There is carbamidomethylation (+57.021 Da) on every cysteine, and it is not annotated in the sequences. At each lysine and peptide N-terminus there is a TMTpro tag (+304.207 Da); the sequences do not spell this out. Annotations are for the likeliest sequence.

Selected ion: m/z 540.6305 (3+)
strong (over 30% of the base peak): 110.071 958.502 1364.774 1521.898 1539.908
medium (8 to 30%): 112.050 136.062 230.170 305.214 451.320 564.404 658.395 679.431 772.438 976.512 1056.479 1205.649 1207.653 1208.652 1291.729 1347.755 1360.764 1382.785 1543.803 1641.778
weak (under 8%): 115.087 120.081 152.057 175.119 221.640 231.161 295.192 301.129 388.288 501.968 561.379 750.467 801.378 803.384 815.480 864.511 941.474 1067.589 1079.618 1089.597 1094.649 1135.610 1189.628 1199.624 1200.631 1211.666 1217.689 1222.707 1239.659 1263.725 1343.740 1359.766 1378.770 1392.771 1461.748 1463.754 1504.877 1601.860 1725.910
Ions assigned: 451.320 -> y1, 564.404 -> y2, 679.431 -> y3, 750.467 -> y4, 864.511 -> y5, 231.161 -> b1++, 295.192 -> b2++, 1056.479 -> b6, 658.395 -> b3-H3PO4, 772.438 -> b4-H3PO4, 958.502 -> b6-H3PO4, 561.379 -> a2, 305.214 -> whole tag
Ranked matches: {"RQS(+79.97)NADIK": "very strong, 99%"}
Modified residues: phosphorylation on S3
Calculated monoisotopic mass: 1618.8689 Da
Precursor mass error: +0.5 ppm
Explained intensity: 20%
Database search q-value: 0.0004
Taxon: Rattus norvegicus
Measured neutral mass: 1618.870 Da
Residues whose order the peaks leave open: none

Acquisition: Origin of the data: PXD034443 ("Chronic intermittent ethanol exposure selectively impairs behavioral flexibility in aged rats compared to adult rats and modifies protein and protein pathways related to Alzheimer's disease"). The biological material was derived from Rattus norvegicus. The sample: material: hippocampus; time: young adult (8 weeks old at start); extract: phosphopeptide enrichment; tmt mix: ethanol gavage and water gavage rats; fraction: 10. Enzyme: trypsin. The instrument used was Q Exactive HF.